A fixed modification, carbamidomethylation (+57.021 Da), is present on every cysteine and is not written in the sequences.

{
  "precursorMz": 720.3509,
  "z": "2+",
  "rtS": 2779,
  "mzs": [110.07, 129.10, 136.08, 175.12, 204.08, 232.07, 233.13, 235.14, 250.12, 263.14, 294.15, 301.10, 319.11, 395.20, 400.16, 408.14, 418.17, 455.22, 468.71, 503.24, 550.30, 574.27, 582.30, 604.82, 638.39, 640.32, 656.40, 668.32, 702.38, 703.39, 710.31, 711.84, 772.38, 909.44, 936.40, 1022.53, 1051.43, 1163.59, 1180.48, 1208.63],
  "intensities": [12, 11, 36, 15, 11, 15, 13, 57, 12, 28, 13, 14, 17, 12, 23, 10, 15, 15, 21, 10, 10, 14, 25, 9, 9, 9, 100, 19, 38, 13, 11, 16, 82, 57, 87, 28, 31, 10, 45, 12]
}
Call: CASVIHPEEIER
ID confidence: confident
Precursor mass error: -0.2 ppm | Matched intensity: 38% | Cleavages seen: 6 of 11 | Residues the ladder does not order: C1-A2, P7-E11
Peaks accounted for:
110.07	Imm-H
175.12	y1
204.08	a2
232.07	b2
301.10	b3-H2O
319.11	b3
400.16	b4-H2O
418.17	b4
455.22	y7^2+
604.82	y10^2+
640.32	a6
668.32	b6
711.84	prec-NH3^2+
772.38	y6
909.44	y7
1022.53	y8
1208.63	y10

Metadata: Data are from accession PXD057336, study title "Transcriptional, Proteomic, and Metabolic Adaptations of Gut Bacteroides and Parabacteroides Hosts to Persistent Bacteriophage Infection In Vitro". The sample was digested using trypsin. The instrument was Orbitrap Exploris 480, and the fragmentation method was HCD.